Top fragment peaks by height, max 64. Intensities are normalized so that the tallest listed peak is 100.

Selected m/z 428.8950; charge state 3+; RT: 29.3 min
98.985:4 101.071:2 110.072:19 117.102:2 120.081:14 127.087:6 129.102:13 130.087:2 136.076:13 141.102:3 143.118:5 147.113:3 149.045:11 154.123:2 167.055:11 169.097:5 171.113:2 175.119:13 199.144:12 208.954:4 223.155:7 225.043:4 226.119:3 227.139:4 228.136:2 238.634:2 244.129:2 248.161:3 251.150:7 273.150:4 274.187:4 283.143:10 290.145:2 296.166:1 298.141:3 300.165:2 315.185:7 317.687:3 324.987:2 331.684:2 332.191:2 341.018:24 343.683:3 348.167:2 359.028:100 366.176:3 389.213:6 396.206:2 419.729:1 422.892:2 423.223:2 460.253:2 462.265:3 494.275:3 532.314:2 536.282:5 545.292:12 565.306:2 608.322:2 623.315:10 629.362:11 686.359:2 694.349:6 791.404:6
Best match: HLDKPASFVDR (99%)
Modified residues: none; Elemental formula: C57H89N17O17; Monoisotopic mass: 1283.6622 Da; Precursor error: +0.7 ppm; Share of listed intensity explained: 27%; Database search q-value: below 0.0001; Taxon: Ectocarpus siliculosus
Peak annotations:
- imm(H), 110.072
- imm(F), 120.081
- y1, 175.119
- a2, 223.155
- b4-H2O++, 238.634
- b2, 251.150
- y2, 290.145
- b5++, 296.166
- b6++, 331.684
- b3-H2O, 348.167
- b3, 366.176
- y3, 389.213
- y7++, 396.206
- prec-H2O+++, 422.892
- prec-NH3+++, 423.223
- y8++, 460.253
- b4, 494.275
- y4, 536.282
- y10-H2O++, 565.306
- y5, 623.315
- y6, 694.349
- y7, 791.404

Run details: Organism of origin: Ectocarpus siliculosus. Experimental condition: strain: Ec32; material: histones from isolated nuclei; extract: acid-extracted histones, SDS-PAGE gel band, protease digest. Proteins were proteolysed with trypsin. These are HCD spectra acquired on Q Exactive HF-X.